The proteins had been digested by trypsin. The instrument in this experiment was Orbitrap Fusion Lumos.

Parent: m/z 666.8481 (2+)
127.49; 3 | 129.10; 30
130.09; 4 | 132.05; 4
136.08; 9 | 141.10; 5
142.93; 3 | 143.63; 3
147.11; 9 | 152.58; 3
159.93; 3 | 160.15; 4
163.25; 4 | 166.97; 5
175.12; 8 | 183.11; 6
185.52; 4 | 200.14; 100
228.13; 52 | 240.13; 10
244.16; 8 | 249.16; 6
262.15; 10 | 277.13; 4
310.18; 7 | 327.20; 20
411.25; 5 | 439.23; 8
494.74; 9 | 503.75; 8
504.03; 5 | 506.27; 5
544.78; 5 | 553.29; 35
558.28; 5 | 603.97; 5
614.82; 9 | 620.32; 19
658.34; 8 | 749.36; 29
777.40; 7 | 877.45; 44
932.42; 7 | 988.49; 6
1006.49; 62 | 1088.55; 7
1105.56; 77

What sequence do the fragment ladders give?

Precursor (2+) at m/z 666.8481: neutral mass 1331.682 Da.

y series, read from the C-terminus, starting from water plus a proton (19.018):
y1 175.12: +156.10 = R
y2 262.15: +87.03 = S
y4 506.27: +244.12 = a gap consistent with F + P, or L/I + M
y5 620.32: +114.05 = N
y6 749.36: +129.04 = E
y7 877.45: +128.09 = K
y8 1006.49: +129.04 = E
y9 1105.56: +99.07 = V
Subtract the last y ion from the whole peptide (MH+): 227.13 = a gap consistent with A + R, or L/I + N, or Q + V

b series, read from the N-terminus, beginning at a proton (1.007):
b2 228.13: +227.12 = a gap consistent with A + R, or L/I + N, or Q + V
b3 327.20: +99.07 = V

Putting the steps together: {227.12}VEKEN{244.12}SR. This is not a full sequence.

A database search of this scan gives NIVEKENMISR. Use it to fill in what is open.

NI weighs 227.127, for the gap of 227.12.
MI weighs 244.125, for the gap of 244.12.
Its calculated mass is 1331.687 Da, and the precursor gives 1331.682.

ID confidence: 99%
Peak annotations: 200.14 (a(2)) | 1105.56 (y(9)) | 1006.49 (y(8)) | 228.13 (b(2)) | 877.45 (y(7)) | 553.29 (y(9) 2+) | 749.36 (y(6)) | 327.20 (b(3)) | 620.32 (y(5)) | 262.15 (y(2)) | 494.74 (y(8)-H2O 2+) | 658.34 (prec-NH3 2+) | 175.12 (y(1)) | 439.23 (y(7) 2+) | 503.75 (y(8) 2+) | 310.18 (b(3)-NH3) | 1088.55 (y(9)-NH3) | 988.49 (y(8)-H2O) | 506.27 (y(4)) | 544.78 (y(9)-NH3 2+)